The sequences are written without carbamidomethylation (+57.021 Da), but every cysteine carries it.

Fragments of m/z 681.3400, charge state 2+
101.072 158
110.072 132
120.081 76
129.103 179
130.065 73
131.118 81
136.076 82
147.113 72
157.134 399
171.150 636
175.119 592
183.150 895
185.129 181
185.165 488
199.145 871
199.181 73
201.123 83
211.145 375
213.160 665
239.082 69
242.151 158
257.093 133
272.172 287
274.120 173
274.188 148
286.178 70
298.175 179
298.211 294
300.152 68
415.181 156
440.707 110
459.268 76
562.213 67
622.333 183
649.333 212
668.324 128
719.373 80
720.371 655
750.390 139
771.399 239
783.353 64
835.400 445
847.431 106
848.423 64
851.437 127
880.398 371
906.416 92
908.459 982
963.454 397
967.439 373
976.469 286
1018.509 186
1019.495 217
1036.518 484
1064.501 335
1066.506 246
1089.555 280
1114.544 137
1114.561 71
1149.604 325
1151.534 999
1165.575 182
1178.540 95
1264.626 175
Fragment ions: 175.119 [y1+] | 649.333 [y5+] | 720.371 [y6+] | 835.400 [y7+] | 963.454 [y9+] | 1064.501 [y10+] | 1151.534 [y11+] | 1264.626 [y12+] | 211.145 [b2+] | 298.175 [b3+] | 183.150 [a2+] | 120.081 [F immonium]
Leading candidate: PLSTGADAPTFER
P(correct): 99%
Mods: none | Molecular formula: C59H92N16O21 | Precursor error: +2.3 ppm | Share of listed intensity explained: 32% | Backbone bonds with an ion: 8 of 12 | From protein: Cupin domain protein (SRIMR7_40195, A0ABY3ZIZ9) | Taxon: Streptomyces rimosus

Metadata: The sample material stems from Streptomyces rimosus subsp. rimosus. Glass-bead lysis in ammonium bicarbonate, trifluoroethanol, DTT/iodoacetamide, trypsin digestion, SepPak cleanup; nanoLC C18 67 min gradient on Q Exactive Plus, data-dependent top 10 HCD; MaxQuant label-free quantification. Digest: trypsin. The software merged each recognised isotope cluster into one peak at charge 1.